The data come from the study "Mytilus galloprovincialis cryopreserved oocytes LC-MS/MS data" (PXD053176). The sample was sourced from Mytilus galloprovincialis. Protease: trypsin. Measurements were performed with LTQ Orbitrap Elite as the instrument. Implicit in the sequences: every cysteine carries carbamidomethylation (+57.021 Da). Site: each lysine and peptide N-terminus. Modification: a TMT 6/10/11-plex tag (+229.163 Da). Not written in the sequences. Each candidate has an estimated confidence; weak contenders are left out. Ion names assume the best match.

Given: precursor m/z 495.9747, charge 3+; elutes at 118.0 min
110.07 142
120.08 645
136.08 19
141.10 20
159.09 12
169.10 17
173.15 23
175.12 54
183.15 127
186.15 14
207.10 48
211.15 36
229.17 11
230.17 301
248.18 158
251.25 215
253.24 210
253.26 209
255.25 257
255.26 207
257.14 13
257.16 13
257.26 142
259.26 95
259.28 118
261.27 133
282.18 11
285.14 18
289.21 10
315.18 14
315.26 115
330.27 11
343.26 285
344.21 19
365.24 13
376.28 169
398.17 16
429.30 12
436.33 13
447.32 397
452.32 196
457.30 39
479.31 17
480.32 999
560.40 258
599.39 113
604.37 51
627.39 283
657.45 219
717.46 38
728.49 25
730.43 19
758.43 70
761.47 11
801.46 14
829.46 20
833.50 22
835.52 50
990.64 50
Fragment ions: 376.28 y1 +K, 447.32 y2 +A, 560.40 y3 +L, 657.45 y4 +P, 728.49 y5 +A, 343.26 b1 +I, 480.32 b2 +H, 627.39 b3 +F, 758.43 b4 +M, 829.46 b5 +A, 429.30 y2-H2O, 315.26 a1, 452.32 a2, 599.39 a3, 730.43 a4, 801.46 a5, 141.10 internal-AP-CO, 169.10 internal-AP, 183.15 internal-PL-CO, 211.15 internal-PL, 257.14 internal-HF-CO, 282.18 internal-APL, 285.14 internal-HF, 110.07 H immonium, 120.08 F immonium, 230.17 whole tag
Candidate peptides:
  IHFMAPLAK - 0.99
Mods: only the fixed ones | Formula: C65[13C]8H118N14[15N]2O14S | Intensity explained: 66% | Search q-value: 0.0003 | Neutral mass: 1484.902 Da